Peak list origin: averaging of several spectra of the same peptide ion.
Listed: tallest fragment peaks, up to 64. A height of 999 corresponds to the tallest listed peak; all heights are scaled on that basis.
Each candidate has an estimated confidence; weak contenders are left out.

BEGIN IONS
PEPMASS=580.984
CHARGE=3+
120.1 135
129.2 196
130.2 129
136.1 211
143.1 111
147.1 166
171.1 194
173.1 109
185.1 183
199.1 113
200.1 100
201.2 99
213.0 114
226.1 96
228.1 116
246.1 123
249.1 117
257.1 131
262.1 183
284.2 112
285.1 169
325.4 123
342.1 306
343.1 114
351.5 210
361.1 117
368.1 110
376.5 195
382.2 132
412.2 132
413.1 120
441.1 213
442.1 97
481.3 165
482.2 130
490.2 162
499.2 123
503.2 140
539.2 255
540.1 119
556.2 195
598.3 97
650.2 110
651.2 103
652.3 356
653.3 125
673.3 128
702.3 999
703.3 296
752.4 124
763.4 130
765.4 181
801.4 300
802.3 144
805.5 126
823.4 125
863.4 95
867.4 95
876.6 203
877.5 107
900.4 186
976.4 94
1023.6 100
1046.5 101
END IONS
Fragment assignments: 147.1 y1+ +K, 262.1 y2+ +D, 361.1 y3+ +V, 490.2 y4+ +E, 702.3 y6+ +PD, 801.4 y7+ +V, 900.4 y8+ +V, 171.1 b2+ +LG, 228.1 b3+ +G, 499.2 b6+ +ATV, 598.3 b7+ +V, 481.3 b6-H2O+, 752.4 b9-H2O+, 823.4 b10-H2O+, 143.1 a2+, 703.3 y6+ iso1, 802.3 y7+ iso1
Best candidate: LGGATVVATAVVPDEVDK (confident, 99%)
Theoretical neutral mass: 1739.9305 Da

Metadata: The analysed material came from Zea mays. Fragmentation = HCD. The fragment scans are low resolution (about ±0.5 m/z).